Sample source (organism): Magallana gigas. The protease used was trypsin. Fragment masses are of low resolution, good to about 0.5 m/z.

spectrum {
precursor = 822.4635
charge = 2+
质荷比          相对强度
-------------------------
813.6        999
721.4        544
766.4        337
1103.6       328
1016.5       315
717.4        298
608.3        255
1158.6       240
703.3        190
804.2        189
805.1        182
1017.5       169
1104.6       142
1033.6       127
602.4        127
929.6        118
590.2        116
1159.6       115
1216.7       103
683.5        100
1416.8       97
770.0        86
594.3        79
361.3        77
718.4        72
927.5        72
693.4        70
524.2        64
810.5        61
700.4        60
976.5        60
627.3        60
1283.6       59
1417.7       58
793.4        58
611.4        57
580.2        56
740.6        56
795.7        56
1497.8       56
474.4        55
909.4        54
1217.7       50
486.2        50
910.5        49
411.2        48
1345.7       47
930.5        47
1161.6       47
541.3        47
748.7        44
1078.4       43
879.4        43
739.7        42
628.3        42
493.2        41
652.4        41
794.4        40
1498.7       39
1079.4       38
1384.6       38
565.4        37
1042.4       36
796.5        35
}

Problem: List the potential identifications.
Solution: QVAELSSLVDQLTIK, 99%

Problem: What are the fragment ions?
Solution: {"361.3": "y3", "411.2": "b4-NH3", "474.4": "y4", "524.2": "b5-NH3", "541.3": "b5", "602.4": "y5", "611.4": "b6-NH3", "628.3": "b6", "717.4": "y6", "718.4": "y6 iso1", "810.5": "b8-H2O", "813.6": "parent-H2O^2+", "909.4": "b9-H2O", "927.5": "b9", "929.6": "y8", "930.5": "y8 iso1", "1016.5": "y9", "1017.5": "y9 iso1", "1042.4": "b10", "1103.6": "y10", "1104.6": "y10 iso1", "1216.7": "y11", "1217.7": "y11 iso1", "1283.6": "b12", "1345.7": "y12", "1384.6": "b13", "1416.8": "y13", "1417.7": "y13 iso1", "1497.8": "b14"}

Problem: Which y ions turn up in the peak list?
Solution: y3, y4, y5, y6, y8, y9, y10, y11, y12 and y13.

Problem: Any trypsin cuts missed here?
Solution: It has none.